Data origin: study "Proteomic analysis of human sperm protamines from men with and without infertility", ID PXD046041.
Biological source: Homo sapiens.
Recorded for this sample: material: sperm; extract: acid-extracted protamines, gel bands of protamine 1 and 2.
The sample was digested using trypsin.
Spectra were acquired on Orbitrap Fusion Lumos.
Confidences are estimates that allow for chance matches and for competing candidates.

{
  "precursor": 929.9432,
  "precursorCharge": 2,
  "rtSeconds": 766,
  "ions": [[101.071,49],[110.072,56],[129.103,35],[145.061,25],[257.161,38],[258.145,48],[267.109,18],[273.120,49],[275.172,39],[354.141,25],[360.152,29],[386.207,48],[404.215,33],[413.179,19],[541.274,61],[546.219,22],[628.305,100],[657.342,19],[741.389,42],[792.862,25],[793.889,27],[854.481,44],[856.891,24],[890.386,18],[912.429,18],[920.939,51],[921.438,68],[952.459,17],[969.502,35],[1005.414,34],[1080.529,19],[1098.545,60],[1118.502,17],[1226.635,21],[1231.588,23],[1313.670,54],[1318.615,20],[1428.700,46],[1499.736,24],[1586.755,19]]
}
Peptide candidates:
- SGQSADSKQ(deam)DLLSHEQK	0.99
PTMs: deamidation on Q9; Calculated mass: 1857.8704 Da; Error: +0.8 ppm; Share of listed intensity explained: 97%; Bond coverage: 15 of 16; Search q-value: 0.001
Peak assignments: y5+ (628.305) | parent-NH3++ (921.438) | y4+ (541.274) | y9+ (1098.545) | imm. H (110.072) | y11+ (1313.670) | parent-H2O++ (920.939) | imm. Q (101.071) | b3+ (273.120) | y3-H2O+ (386.207) | y2-NH3+ (258.145) | y12+ (1428.700) | y7+ (854.481) | y6+ (741.389) | y2+ (275.172) | y2-H2O+ (257.161) | y1-H2O+ (129.103) | y8+ (969.502) | b10+ (1005.414) | y3+ (404.215) | b4+ (360.152) | y14++ (793.889) | int(SHE) (354.141) | b2+ (145.061) | b15++ (792.862) | b16++ (856.891) | y13+ (1499.736) | b12+ (1231.588) | b6+ (546.219) | y10+ (1226.635) | b13+ (1318.615) | y14+ (1586.755) | b5-H2O+ (413.179) | y9-H2O+ (1080.529) | y11++ (657.342) | int(HE) (267.109) | b9+ (890.386) | b11+ (1118.502)